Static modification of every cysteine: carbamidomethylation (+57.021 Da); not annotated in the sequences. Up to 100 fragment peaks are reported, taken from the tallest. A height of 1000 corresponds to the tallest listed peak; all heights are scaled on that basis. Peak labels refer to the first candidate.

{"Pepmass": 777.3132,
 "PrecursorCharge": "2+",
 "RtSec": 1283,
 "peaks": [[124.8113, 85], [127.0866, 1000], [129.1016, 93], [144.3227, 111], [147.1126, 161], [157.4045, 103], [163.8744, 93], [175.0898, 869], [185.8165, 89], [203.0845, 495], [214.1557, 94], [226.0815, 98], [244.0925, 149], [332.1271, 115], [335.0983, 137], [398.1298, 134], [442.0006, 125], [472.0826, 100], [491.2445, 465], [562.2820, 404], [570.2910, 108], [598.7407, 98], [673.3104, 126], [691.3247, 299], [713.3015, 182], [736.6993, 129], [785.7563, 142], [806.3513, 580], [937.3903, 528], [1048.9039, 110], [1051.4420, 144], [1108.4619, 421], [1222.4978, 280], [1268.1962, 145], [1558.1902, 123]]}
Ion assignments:
147.11	y1
491.24	y4
562.28	y5
691.32	y6
806.35	y7
937.39	y8
1051.44	y9
1108.46	y10
1222.50	y11
203.08	b2
332.13	b3
129.10	y1-H2O
673.31	y6-H2O
175.09	a2
226.08	int EN-H2O
244.09	int EN
Sequences that fit:
  AMENGNMDEASQEK (0.99)
Chemical formula: C59H96N18O27S2
Monoisotopic mass: 1552.6134 Da
Bonds covered: 10 of 13
Protein's organism: Sparus aurata

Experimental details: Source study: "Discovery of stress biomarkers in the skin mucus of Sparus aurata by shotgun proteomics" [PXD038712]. Source species: Sparus aurata. The sample: material: skin mucus; treatment: hypoxia. The protease used was trypsin. The peptides were measured on Q Exactive.